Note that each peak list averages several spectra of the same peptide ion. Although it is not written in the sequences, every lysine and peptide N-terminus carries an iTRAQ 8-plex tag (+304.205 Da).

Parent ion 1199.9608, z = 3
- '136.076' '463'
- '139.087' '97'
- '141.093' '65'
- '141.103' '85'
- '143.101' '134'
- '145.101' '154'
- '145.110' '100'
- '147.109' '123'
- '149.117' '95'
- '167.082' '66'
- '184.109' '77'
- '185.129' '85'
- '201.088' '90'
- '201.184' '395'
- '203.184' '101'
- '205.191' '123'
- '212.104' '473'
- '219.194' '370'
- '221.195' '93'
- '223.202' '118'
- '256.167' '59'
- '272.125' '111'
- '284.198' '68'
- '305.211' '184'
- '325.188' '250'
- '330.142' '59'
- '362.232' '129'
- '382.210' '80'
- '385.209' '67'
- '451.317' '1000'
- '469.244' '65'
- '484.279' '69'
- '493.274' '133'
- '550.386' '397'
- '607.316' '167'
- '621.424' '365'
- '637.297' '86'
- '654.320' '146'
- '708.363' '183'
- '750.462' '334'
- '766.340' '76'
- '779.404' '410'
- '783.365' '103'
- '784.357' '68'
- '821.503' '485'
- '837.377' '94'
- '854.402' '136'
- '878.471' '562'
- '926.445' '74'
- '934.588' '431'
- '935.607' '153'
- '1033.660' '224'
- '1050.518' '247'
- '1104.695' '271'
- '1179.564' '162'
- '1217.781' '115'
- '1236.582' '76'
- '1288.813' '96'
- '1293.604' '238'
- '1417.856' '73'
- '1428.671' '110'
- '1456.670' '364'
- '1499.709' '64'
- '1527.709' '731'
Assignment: GMNTAVGDEGGYAPNLGSNAEALAVIAEAVK - confident, 99%
Modifications: only the fixed ones
Molecular formula: C141[13C]14H253N41[15N]2O52S
Monoisotopic mass: 3596.8606 Da
Matched intensity: 76%
Cleavages seen: 23 of 30
Protein: Enolase (eno, P0A6P9)
Location: 201-231
Stretches of unproven order: G7-D8, P14-A20
Ion assignments:
- '136.076' '463' [immonium Y]
- '139.087' '97' [n/a]
- '141.093' '65' [n/a]
- '141.103' '85' [n/a]
- '143.101' '134' [n/a]
- '145.101' '154' [n/a]
- '145.110' '100' [n/a]
- '147.109' '123' [n/a]
- '149.117' '95' [n/a]
- '167.082' '66' [n/a]
- '184.109' '77' [internal PN-28]
- '185.129' '85' [internal AL]
- '201.088' '90' [internal AE]
- '201.184' '395' [n/a]
- '203.184' '101' [n/a]
- '205.191' '123' [n/a]
- '212.104' '473' [internal PN]
- '219.194' '370' [n/a]
- '221.195' '93' [n/a]
- '223.202' '118' [n/a]
- '256.167' '59' [internal ALA]
- '272.125' '111' [internal VGD]
- '284.198' '68' [internal LAV]
- '305.211' '184' [whole tag]
- '325.188' '250' [internal PNL]
- '330.142' '59' [internal GSNA]
- '362.232' '129' [b1]
- '382.210' '80' [internal PNLG]
- '385.209' '67' [internal AEAL]
- '451.317' '1000' [y1]
- '469.244' '65' [internal PNLGS]
- '484.279' '69' [n/a]
- '493.274' '133' [b2]
- '550.386' '397' [y2]
- '607.316' '167' [b3]
- '621.424' '365' [y3]
- '637.297' '86' [n/a]
- '654.320' '146' [n/a]
- '708.363' '183' [b4]
- '750.462' '334' [y4]
- '766.340' '76' [n/a]
- '779.404' '410' [b5]
- '783.365' '103' [n/a]
- '784.357' '68' [n/a]
- '821.503' '485' [y5]
- '837.377' '94' [n/a]
- '854.402' '136' [n/a]
- '878.471' '562' [b6]
- '926.445' '74' [n/a]
- '934.588' '431' [y6]
- '935.607' '153' [y6 isotope]
- '1033.660' '224' [y7]
- '1050.518' '247' [b8]
- '1104.695' '271' [y8]
- '1179.564' '162' [b9]
- '1217.781' '115' [y9]
- '1236.582' '76' [b10]
- '1288.813' '96' [y10]
- '1293.604' '238' [b11]
- '1417.856' '73' [y11]
- '1428.671' '110' [a12]
- '1456.670' '364' [b12]
- '1499.709' '64' [a13]
- '1527.709' '731' [b13]

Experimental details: In terms of species, the sample is from Escherichia coli. The experiment used HCD for fragmentation.